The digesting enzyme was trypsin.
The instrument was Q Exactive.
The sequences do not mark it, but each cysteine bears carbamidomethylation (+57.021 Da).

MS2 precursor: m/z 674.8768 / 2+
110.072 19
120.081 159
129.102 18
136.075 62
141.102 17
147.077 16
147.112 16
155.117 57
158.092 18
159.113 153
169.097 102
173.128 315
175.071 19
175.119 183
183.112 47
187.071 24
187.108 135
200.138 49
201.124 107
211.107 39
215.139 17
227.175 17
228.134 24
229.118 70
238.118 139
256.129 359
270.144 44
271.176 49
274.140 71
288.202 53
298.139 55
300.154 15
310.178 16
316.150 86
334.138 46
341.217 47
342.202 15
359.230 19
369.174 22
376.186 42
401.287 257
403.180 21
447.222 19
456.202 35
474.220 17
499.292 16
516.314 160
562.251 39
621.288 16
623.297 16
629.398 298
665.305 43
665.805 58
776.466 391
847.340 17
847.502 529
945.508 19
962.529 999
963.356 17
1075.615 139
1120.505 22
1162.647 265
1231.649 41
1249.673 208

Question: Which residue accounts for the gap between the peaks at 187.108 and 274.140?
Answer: The two peaks differ by 87.032; this matches serine (S), residue mass 87.032.

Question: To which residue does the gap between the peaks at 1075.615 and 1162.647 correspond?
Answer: Delta = 87.032; match: serine (S) (residue mass 87.032).

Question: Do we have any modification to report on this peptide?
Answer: No, none.

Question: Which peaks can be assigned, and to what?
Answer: 120.081 = F immonium, 147.077 = internal SS-CO, 158.092 = y1-NH3, 159.113 = a2, 169.097 = b2-H2O, 173.128 = internal SI-CO, 175.071 = internal SS, 175.119 = y1, 183.112 = internal SI-H2O, 187.071 = internal DA, 187.108 = b2, 201.124 = internal SI, 227.175 = internal LI, 229.118 = internal ID, 256.129 = b3-H2O, 271.176 = y2-NH3, 274.140 = b3, 288.202 = y2, 298.139 = internal SID-H2O, 300.154 = internal IDA, 316.150 = internal SID, 334.138 = internal DAF, 342.202 = internal LDL, 376.186 = internal FLD, 401.287 = y3, 403.180 = internal SSID, 447.222 = internal IDAF, 499.292 = y4-NH3, 516.314 = y4, 629.398 = y5, 776.466 = y6, 847.502 = y7, 945.508 = y8-NH3, 962.529 = y8, 1075.615 = y9, 1162.647 = y10, 1249.673 = y11

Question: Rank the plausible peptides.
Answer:
#1 VSSIDAFLDLIR, 0.99

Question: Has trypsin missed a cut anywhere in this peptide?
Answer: Zero missed sites.

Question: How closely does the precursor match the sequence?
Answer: The mass error is -0.6 ppm, as the calculated m/z is 674.8772.